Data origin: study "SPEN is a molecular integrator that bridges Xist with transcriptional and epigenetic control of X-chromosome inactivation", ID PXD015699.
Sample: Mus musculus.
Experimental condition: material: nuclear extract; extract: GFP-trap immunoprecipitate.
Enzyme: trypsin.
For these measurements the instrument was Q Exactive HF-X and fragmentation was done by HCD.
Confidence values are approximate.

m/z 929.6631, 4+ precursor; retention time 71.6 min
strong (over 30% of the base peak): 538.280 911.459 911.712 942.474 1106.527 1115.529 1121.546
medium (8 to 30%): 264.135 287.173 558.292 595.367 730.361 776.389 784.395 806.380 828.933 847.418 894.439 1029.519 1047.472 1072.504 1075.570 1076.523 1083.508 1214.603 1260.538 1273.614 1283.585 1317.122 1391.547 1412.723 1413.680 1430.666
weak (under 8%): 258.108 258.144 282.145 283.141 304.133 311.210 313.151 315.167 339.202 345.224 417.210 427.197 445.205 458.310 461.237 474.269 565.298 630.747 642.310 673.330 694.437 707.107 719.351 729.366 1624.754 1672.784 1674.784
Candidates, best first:
#1 AMTWSHNDMWMLTADHGGYVKYWQSNMNNVK - good, 90%
PTMs: none
Elemental formula: C164H235N45O47S4
Monoisotopic mass: 3714.6265 Da
Error: -0.9 ppm
Matched intensity: 16%
Bond coverage: 10 of 30
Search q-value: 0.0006
Protein's organism: Mus musculus
Neutral mass: 3714.623 Da
Marked peaks:
b3	304.133
y4	474.269
b10(2+)	630.747
y16(3+)	642.310
y6	719.351
y7	806.380
y15(2+)	894.439
y18-NH3(2+)	1047.472
y19(2+)	1106.527
y10	1283.585
b11	1391.547